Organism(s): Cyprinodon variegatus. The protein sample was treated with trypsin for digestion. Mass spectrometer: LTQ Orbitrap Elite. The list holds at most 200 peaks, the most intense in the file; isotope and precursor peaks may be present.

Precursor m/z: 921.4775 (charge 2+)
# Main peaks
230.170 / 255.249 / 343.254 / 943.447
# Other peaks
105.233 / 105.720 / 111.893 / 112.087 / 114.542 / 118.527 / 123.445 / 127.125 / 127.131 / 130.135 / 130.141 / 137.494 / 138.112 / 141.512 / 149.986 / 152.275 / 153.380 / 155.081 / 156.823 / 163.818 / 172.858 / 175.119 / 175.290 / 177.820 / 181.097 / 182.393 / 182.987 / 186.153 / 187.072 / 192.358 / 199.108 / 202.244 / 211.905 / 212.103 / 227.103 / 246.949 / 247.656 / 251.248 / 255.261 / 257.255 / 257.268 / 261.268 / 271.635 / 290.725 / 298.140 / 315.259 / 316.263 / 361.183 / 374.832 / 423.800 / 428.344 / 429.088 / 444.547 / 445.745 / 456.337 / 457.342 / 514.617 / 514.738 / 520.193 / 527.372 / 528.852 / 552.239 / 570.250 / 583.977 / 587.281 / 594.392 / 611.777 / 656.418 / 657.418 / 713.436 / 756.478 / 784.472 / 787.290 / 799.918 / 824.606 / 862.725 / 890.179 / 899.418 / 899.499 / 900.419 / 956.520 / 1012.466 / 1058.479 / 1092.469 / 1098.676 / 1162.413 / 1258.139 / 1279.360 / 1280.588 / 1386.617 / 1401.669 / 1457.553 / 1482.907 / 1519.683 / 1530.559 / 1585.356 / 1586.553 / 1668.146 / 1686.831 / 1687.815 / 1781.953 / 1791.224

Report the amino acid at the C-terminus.
It is arginine (R).

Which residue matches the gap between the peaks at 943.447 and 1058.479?
Difference 115.032, in line with asparagine (N) with deamidation (residue mass 115.027).

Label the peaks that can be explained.
112.09: R-NH3 immonium | 127.13: reporter ion | 127.13: reporter ion | 130.14: reporter ion | 130.14: reporter ion | 175.12: y(1) | 230.17: tag ion | 298.14: int PEA | 315.26: a(1) | 316.26: a(1)+i | 343.25: b(1) | 361.18: y(3) | 428.34: a(2) | 456.34: b(2) | 457.34: b(2)+i | 527.37: b(3) | 570.25: y(5)-NH3 | 587.28: y(5) | 656.42: b(4) | 657.42: b(4)+i | 713.44: b(5) | 756.48: a(6) | 784.47: b(6) | 899.50: b(7) | 943.45: y(9) | 956.52: b(8) | 1058.48: y(10) | 1386.62: y(14)

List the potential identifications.
(tmt)-IIAEGAN(deam)GPTTPEADR
Match confidence: secure, 99%

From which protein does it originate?
Glutamate dehydrogenase 1, mitochondrial (A0A3Q2CE89), residues 381 to 396; number of other genes with the same peptide: 2.

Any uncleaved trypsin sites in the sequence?
Missed sites: 0.

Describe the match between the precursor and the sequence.
The mass error is +1.9 ppm, as the calculated m/z is 921.4758.